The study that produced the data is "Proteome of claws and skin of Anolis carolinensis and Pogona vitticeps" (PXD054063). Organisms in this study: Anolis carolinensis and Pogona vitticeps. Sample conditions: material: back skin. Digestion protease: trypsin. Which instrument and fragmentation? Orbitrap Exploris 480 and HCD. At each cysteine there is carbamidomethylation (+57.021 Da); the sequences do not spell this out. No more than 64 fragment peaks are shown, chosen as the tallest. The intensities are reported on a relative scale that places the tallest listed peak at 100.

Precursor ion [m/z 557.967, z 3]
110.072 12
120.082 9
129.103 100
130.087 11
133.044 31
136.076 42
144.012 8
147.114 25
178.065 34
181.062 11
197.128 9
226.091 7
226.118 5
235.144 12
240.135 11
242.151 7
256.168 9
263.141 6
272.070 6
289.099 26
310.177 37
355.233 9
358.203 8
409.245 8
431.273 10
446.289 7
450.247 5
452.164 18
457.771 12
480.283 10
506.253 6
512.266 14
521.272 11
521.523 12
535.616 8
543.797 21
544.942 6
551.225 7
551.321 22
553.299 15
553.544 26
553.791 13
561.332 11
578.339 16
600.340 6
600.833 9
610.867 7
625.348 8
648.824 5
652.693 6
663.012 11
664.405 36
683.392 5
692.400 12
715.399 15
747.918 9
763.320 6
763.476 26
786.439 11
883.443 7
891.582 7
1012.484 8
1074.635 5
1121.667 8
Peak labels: 129.103 y1-H2O | 130.087 y1-NH3 | 133.044 a1 | 136.076 Y immonium | 147.114 y1 | 235.144 int. YV-CO | 242.151 int. AAV | 256.168 int. LAA | 263.141 int. YV | 272.070 b2-NH3 | 289.099 b2 | 310.177 y2 | 355.233 int. VLAA | 409.245 y3 | 446.289 y8++ | 452.164 b3 | 480.283 y4 | 551.225 b4 | 551.321 y5 | 561.332 y10++ | 610.867 y11++ | 664.405 y6 | 683.392 y12-H2O++ | 692.400 y12++ | 747.918 y13-NH3++ | 763.320 b6-H2O | 763.476 y7 | 891.582 y8 | 1121.667 y10
Proposed peptide: CQYVTEKVLAAVYK, almost certain
Elemental formula: C76H122N18O22S | Backbone bonds with an ion: 11 of 13 | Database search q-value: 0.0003